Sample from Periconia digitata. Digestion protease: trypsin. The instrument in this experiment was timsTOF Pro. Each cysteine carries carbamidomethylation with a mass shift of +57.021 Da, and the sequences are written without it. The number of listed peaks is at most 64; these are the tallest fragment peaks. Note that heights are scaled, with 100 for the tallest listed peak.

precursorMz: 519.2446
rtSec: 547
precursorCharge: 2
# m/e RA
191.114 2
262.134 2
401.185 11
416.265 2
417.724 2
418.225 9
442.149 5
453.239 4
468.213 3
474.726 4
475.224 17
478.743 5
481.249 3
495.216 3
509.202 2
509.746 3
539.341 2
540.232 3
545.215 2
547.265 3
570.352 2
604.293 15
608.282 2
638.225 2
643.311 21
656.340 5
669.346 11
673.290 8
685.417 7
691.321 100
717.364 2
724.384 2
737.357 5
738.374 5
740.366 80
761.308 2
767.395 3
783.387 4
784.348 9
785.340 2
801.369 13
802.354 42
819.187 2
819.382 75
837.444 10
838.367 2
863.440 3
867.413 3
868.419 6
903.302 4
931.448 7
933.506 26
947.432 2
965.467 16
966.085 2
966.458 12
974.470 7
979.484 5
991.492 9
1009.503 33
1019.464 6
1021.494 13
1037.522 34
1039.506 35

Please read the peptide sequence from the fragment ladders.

The precursor at m/z 519.2446, charge 2+, has a neutral mass of 1036.475 Da.

The y series is read from the C-terminus and starts from water plus a proton (19.018):
y(n) 418.225: +399.207 = an unresolved gap
y(n) 547.265: +129.040 = E
y(n) 604.293: +57.028 = G
y(n) 691.321: +87.028 = S
y(n) 819.382: +128.061 = Q
y(n) 966.458: +147.076 = F
Last y -> MH+ (whole peptide): 71.02 = A

The steps fix AFQSGE[399.207], where a mass stands for residues that they leave open.

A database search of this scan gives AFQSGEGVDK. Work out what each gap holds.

GVDK weighs 399.212, for the gap of 399.207.
Its calculated mass is 1036.483 Da, and the precursor gives 1036.475.

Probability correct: 0.99
Fragment ions:
* 401.185 = y8-H2O++
* 418.225 = y4
* 474.726 = y9-H2O++
* 475.224 = y9-NH3++
* 547.265 = y5
* 604.293 = y6
* 691.321 = y7
* 801.369 = y8-H2O
* 802.354 = y8-NH3
* 819.382 = y8
* 966.458 = y9